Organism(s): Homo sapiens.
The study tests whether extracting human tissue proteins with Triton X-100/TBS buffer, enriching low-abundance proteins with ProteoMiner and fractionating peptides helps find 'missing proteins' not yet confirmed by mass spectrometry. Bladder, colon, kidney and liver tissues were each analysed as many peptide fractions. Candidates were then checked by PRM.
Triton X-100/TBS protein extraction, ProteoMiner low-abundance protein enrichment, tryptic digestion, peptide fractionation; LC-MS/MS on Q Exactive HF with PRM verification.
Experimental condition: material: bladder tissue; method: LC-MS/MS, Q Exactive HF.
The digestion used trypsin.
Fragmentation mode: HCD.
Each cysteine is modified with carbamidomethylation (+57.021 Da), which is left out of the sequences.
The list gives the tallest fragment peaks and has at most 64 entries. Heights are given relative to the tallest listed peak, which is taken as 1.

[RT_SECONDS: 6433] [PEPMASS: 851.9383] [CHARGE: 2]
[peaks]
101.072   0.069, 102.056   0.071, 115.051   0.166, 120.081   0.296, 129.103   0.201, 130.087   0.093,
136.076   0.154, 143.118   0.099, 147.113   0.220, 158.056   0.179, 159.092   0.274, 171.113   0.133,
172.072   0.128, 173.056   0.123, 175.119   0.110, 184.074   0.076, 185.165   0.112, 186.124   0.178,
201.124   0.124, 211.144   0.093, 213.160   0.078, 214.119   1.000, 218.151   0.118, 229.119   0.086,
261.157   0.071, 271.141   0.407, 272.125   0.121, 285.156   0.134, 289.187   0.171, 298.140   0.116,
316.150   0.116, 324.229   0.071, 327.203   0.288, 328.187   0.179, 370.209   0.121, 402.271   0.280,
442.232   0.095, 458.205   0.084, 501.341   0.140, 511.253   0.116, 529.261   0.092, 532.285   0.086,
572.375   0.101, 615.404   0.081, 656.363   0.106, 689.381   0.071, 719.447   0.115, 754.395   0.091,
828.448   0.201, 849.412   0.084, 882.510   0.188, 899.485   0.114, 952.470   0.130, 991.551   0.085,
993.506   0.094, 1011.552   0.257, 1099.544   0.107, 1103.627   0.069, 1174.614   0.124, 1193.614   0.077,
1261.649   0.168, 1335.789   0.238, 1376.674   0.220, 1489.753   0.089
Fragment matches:
102.056 immonium E
115.051 b1
120.081 immonium F
129.103 y1-H2O
130.087 y1-NH3
136.076 immonium Y
143.118 int. AV-CO
147.113 y1
171.113 int. AV
185.165 int. VL-CO
186.124 a2
201.124 y2-NH3
213.160 int. VL
214.119 b2
218.151 y2
229.119 int. LD
289.187 y3
298.140 int. LDS-H2O
316.150 int. LDS
327.203 b3
328.187 int. VLD
402.271 y4
442.232 b4
501.341 y5
511.253 b5-H2O
529.261 b5
572.375 y6
719.447 y7
882.510 y8
1011.552 y9
1174.614 y10
1261.649 y11
1376.674 y12
1489.753 y13
Likeliest peptide: (+43.01)-AVLDSYEYFAVLAAK [0.99]
Protein match: Small ribosomal subunit protein uS10m (MRPS10, P82664)